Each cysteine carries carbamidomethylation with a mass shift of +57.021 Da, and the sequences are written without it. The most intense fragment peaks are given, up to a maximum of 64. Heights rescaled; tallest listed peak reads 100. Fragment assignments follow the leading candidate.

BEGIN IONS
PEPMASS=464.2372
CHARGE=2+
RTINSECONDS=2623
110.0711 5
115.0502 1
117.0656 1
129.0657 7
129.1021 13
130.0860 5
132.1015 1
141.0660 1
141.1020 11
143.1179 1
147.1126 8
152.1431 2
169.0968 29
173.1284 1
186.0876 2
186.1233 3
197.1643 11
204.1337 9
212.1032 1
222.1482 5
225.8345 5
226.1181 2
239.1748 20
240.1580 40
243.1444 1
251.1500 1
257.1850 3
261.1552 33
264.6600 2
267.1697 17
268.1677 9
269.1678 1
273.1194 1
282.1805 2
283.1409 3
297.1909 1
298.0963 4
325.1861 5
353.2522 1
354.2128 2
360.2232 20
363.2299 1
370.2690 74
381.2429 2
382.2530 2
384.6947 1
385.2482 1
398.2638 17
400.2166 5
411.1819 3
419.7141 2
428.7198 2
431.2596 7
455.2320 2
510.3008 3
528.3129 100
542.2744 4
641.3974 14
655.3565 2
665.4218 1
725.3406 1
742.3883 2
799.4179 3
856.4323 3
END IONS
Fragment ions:
129.0657: b2
110.0711: imm H
542.2744: y4
856.4323: y8
799.4179: y7
186.0876: b3
455.2320: precursor-18^2
655.3565: y5
428.7198: y8^2
742.3883: y6
419.7141: y8-18^2
132.1015: y1
273.1194: b4
Rank 1: AGGSLCHIL
Posterior probability: 90%
Calculated monoisotopic mass: 926.4644 Da
Precursor error: -4.9 ppm
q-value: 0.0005
Protein's organism: Homo sapiens
Peptide ends: one end was not made by the enzyme
Residues the ladder does not order: C6-I8

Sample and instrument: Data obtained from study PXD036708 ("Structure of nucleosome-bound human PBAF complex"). Source organism: Homo sapiens. PBAF (expressed in Expi293F cells) mixed 1:1 with acetylated nucleosome plus ADP-BeF3, cross-linked with DSS, acetone precipitated, reduced, alkylated, trypsin digested, C18 desalted; EASY-nLC, Q Exactive DDA, pLink2 analysis. Experimental condition: strain: Expi293F; material: purified recombinant PBAF complex bound to acetylated nucleosome; treatment: DSS cross-linking with ADP-BeF3. Protease used: trypsin. Spectra were recorded on Q Exactive using HCD fragmentation.